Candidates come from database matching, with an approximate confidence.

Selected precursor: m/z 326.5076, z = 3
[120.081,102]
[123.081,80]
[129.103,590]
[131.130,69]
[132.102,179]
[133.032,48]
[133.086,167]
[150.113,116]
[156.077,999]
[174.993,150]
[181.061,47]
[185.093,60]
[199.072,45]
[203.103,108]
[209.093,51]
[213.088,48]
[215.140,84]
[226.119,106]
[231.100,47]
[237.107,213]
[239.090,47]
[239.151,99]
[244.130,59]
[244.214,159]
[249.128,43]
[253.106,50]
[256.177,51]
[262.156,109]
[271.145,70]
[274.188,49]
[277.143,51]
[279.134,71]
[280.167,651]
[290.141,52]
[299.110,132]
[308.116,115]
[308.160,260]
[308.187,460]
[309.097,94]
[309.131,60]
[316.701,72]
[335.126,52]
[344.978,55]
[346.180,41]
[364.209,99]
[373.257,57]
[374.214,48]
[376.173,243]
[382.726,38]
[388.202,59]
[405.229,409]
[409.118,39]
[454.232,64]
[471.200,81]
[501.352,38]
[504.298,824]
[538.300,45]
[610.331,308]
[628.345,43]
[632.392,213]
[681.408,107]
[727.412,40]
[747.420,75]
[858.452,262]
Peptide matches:
1. TEDKVRVM | almost certain
Precursor mass error: -0.2 ppm
Intensity explained: 29%
Residues whose order the peaks leave open: T1-E2, V7-M8
What each peak is: 203.10 = a2; 213.09 = b2-H2O; 231.10 = b2; 249.13 = y2; 308.19 = y5-NH3 2+; 316.70 = y5 2+; 374.21 = y6 2+; 388.20 = y3-NH3; 405.23 = y3; 504.30 = y4; 632.39 = y5; 747.42 = y6; 858.45 = y7-H2O

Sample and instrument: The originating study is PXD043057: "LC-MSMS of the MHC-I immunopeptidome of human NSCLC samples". The sample originates from Homo sapiens. Experimental condition: material: lung tumor tissue; clinical group: non-small cell lung carcinoma; extract: MHC class I immunoprecipitation (W6/32), eluted peptides. The spectra come from peptides that were not subjected to protease digestion. MS used: orbitrap.